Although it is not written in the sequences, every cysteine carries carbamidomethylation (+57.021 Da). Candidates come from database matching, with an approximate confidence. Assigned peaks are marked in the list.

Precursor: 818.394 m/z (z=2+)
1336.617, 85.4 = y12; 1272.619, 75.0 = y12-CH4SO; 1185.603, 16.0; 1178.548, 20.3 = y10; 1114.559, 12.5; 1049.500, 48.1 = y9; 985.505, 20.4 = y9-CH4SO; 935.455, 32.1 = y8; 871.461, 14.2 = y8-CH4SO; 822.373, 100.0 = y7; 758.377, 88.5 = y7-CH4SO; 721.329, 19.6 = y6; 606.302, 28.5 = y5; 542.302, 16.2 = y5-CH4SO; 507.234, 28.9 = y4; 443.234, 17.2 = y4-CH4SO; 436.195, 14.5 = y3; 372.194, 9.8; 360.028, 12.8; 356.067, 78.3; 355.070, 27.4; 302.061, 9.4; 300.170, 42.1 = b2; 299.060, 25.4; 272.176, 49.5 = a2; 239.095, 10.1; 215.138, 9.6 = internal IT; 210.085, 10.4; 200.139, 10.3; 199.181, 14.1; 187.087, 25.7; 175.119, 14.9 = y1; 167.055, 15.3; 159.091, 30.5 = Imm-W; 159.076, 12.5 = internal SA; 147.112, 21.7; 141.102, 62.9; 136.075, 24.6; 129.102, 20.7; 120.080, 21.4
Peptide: LWSAENITDVANM[+15.9949]R (99%)
PTMs: oxidation on M13
Molecular formula: C69H110N20O24S
Explained intensity: 64%
Neutral mass: 1634.773 Da
Order not shown by the fragments: L1-W2, S3-A4, N12-M13

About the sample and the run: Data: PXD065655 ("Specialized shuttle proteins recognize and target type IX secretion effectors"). Organism(s): Flavobacterium johnsoniae. Protease: trypsin. MS/MS acquired on Q Exactive Plus. Processing: isotope clusters collapsed and converted to charge 1; other peaks left as measured.